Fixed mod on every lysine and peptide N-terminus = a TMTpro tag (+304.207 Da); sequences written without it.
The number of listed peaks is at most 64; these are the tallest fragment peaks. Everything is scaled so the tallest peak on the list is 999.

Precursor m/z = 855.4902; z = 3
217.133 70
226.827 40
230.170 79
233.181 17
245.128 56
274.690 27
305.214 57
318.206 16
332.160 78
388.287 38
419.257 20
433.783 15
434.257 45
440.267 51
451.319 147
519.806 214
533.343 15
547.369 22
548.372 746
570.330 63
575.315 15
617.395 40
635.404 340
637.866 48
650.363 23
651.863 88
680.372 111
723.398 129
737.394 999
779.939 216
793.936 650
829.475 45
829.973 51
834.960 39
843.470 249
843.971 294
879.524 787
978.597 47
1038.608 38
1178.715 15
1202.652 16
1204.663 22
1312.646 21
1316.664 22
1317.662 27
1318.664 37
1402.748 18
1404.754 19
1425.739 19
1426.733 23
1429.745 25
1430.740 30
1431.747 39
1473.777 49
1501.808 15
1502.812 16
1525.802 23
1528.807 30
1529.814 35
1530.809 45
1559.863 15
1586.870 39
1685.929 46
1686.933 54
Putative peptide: EKGDTYGNLVPFSPK 99%
Modifications: only the fixed ones; Chemical formula: C99[13C]21H189N21[15N]6O33; Theoretical neutral mass: 2563.4468 Da; Matched intensity: 81%; Neutral mass: 2563.449 Da; Residues whose order the peaks leave open: G3-D4, P11-F12
Fragment matches:
217.133 70 internal-PF-CO
226.827 40 n/a
230.170 79 n/a
233.181 17 n/a
245.128 56 internal-PF
274.690 27 y2++
305.214 57 cleaved tag
318.206 16 y3++
332.160 78 internal-PFS
388.287 38 n/a
419.257 20 n/a
433.783 15 b2++
434.257 45 b1
440.267 51 y5++
451.319 147 y1
519.806 214 b4++
533.343 15 n/a
547.369 22 n/a
548.372 746 y2
570.330 63 b5++
575.315 15 n/a
617.395 40 y3-H2O
635.404 340 y3
637.866 48 n/a
650.363 23 n/a
651.863 88 b6++
680.372 111 b7++
723.398 129 n/a
737.394 999 b8++
779.939 216 n/a
793.936 650 b9++
829.475 45 n/a
829.973 51 n/a
834.960 39 b10-NH3++
843.470 249 b10++
843.971 294 b10++ 13C
879.524 787 y5
978.597 47 y6
1038.608 38 b4
1178.715 15 n/a
1202.652 16 n/a
1204.663 22 n/a
1312.646 21 n/a
1316.664 22 n/a
1317.662 27 n/a
1318.664 37 n/a
1402.748 18 n/a
1404.754 19 n/a
1425.739 19 n/a
1426.733 23 n/a
1429.745 25 n/a
1430.740 30 n/a
1431.747 39 n/a
1473.777 49 b8
1501.808 15 n/a
1502.812 16 n/a
1525.802 23 n/a
1528.807 30 n/a
1529.814 35 n/a
1530.809 45 n/a
1559.863 15 n/a
1586.870 39 b9
1685.929 46 b10
1686.933 54 b10 13C

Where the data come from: Digestion enzyme: trypsin. Spectra from Orbitrap Fusion Lumos.